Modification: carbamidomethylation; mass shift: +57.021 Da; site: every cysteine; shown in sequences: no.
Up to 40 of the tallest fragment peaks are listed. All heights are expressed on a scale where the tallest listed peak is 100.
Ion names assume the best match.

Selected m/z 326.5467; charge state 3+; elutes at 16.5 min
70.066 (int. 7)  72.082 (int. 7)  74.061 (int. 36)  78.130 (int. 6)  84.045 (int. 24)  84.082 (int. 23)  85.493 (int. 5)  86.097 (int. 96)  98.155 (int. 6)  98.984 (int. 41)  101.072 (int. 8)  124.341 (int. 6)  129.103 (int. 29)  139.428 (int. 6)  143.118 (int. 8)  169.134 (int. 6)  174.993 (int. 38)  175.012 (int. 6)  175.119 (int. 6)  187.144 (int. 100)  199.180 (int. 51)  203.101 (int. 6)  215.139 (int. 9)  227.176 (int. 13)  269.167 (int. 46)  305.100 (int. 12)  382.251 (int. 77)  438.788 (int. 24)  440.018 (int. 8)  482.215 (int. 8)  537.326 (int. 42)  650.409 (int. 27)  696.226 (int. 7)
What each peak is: [(74.061, "y1++ +K"), (537.326, "y4 +HRP"), (269.167, "y4++"), (650.409, "y5 +L"), (382.251, "y6++ +I"), (438.788, "y7++ +I"), (215.139, "b2 +TI"), (129.103, "y1-H2O"), (187.144, "a2"), (199.180, "int. II-CO"), (227.176, "int. II"), (70.066, "imm P"), (84.082, "imm K-NH3"), (86.097, "imm L/I")]
Rank 1: TIILHRPK [0.98]
Mods: none
Elemental formula: C45H80N14O10
Calculated monoisotopic mass: 976.6182 Da
Bond coverage: 5 of 7
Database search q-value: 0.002
Organism: Psylliodes chrysocephalus
Precursor neutral mass: 976.618 Da
Residues whose order the peaks leave open: H5-P7

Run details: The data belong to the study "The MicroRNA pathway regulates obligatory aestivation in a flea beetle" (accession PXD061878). The sample originates from Psylliodes chrysocephalus. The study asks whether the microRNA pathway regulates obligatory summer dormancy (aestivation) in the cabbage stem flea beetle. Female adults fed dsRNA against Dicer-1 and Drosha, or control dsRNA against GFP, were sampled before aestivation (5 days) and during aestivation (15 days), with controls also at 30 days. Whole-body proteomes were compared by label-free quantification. Experimental condition: material: whole body, adult females (pool of 4). Proteins were subjected to digestion with trypsin. For these measurements the instrument was Q Exactive and fragmentation was done by HCD.